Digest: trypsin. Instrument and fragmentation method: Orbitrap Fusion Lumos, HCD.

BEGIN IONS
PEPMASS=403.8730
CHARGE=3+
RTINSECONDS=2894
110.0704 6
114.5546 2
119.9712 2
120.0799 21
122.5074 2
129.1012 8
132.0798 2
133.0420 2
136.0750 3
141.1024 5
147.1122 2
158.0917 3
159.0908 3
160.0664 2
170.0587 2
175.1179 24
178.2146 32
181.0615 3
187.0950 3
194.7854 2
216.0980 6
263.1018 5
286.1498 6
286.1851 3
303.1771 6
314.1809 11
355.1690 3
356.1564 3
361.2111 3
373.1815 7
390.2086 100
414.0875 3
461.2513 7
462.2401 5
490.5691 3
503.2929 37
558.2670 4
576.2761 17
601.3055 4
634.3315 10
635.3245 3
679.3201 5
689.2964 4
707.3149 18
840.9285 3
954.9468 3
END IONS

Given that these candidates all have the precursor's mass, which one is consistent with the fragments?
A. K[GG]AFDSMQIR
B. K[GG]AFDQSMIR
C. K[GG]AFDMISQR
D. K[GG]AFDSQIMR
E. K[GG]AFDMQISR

C.

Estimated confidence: secure
Marked peaks: imm. F at 120.0799; y1-NH3 at 158.0917; y1 at 175.1179; y3-NH3++ at 187.0950; SQ internal at 216.0980; FD internal at 263.1018; y2-NH3 at 286.1498; a2 at 286.1851; y2 at 303.1771; b2 at 314.1809; y3-NH3 at 373.1815; y3 at 390.2086; b3 at 461.2513; y4 at 503.2929; b4-H2O at 558.2670; b4 at 576.2761; y5 at 634.3315; a5 at 679.3201; b5 at 707.3149